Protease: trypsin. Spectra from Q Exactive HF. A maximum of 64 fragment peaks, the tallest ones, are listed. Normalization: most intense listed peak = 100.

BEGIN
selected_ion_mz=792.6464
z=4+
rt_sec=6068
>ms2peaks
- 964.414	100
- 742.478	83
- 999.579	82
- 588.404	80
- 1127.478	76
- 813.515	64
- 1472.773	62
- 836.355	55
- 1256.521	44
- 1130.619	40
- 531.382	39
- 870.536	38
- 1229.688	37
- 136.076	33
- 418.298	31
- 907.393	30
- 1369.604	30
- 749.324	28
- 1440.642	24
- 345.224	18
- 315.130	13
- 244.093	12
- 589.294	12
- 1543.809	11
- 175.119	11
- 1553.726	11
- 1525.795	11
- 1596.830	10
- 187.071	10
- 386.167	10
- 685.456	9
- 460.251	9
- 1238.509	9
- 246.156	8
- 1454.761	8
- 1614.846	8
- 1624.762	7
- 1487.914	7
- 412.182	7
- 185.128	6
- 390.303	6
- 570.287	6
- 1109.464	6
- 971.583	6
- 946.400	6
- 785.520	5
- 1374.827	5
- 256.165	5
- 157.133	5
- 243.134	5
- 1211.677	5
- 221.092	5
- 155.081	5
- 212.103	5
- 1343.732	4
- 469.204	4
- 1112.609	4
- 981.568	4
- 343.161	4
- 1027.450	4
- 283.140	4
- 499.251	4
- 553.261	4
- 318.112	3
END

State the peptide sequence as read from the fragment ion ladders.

The precursor at m/z 792.6464 with charge 4+ has a neutral mass of 3166.556 Da.

Series: y; read from: C-terminus; start: water plus a proton (19.018):
y1 175.119: +156.101 = R
y2 246.156: +71.037 = A
y3 345.224: +99.068 = V
y4 460.251: +115.027 = D
y5 589.294: +129.043 = E
y6 749.324: +160.030 = C(+57.02)
y7 836.355: +87.031 = S
y8 907.393: +71.038 = A
y9 964.414: +57.021 = G
y10 1127.478: +163.064 = Y
y11 1256.521: +129.043 = E
y12 1369.604: +113.083 = L/I
y13 1440.642: +71.038 = A
y14 1553.726: +113.084 = L/I
y15 1624.762: +71.036 = A
The last y ion falls 1542.80 short of MH+, which corresponds to a gap, left open

b series, N-terminal residue first, counted from a proton (1.007):
b1 418.298: +417.291 = L/I with the terminal +304.21
b2 531.382: +113.084 = L/I
b3 588.404: +57.022 = G
b4 685.456: +97.052 = P
b5 742.478: +57.022 = G
b6 813.515: +71.037 = A
b7 870.536: +57.021 = G
b8 999.579: +129.043 = E
b9 1130.619: +131.040 = M
b10 1229.688: +99.069 = V
b11 1343.732: +114.044 = N
b12 1472.773: +129.041 = E
b13 1543.809: +71.036 = A
b14 1614.846: +71.037 = A

The peptide assignment is [TMTpro]-ILGPGAGEMVNEAALALEYGASC[Carbamidomethyl]EDVAR, for which the calculated mass is 3166.560 Da. The steps do not tell L from I, so the letters chosen there are not shown by the ladders.

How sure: near certain, 99%
Marked peaks: {"964.41": "y9+", "742.48": "b5+", "999.58": "b8+", "588.40": "b3+", "1127.48": "y10+", "813.52": "b6+", "1472.77": "b12+", "836.36": "y7+", "1256.52": "y11+", "1130.62": "b9+", "531.38": "b2+", "870.54": "b7+", "1229.69": "b10+", "136.08": "imm(Y)", "418.30": "b1+", "907.39": "y8+", "1369.60": "y12+", "749.32": "y6+", "1440.64": "y13+", "345.22": "y3+", "315.13": "internal NEA", "244.09": "internal NE", "589.29": "y5+", "1543.81": "b13+", "175.12": "y1+", "1553.73": "y14+", "1525.80": "b13-H2O+", "1596.83": "b14-H2O+", "187.07": "internal GE", "386.17": "internal NEAA", "685.46": "b4+", "460.25": "y4+", "1238.51": "y11-H2O+", "246.16": "y2+", "1454.76": "b12-H2O+", "1614.85": "b14+", "1624.76": "y15+", "412.18": "internal PGAGE", "185.13": "internal AL", "390.30": "a1+", "1109.46": "y10-H2O+", "971.58": "a8+", "946.40": "y9-H2O+", "785.52": "a6+", "256.17": "internal AAL", "157.13": "internal AL-CO", "243.13": "internal LE", "1211.68": "b10-H2O+", "221.09": "internal YG", "155.08": "internal GP", "212.10": "internal GPG", "1343.73": "b11+", "1112.61": "b9-H2O+", "981.57": "b8-H2O+", "343.16": "internal VNE", "283.14": "internal GPGA", "318.11": "internal GEM"}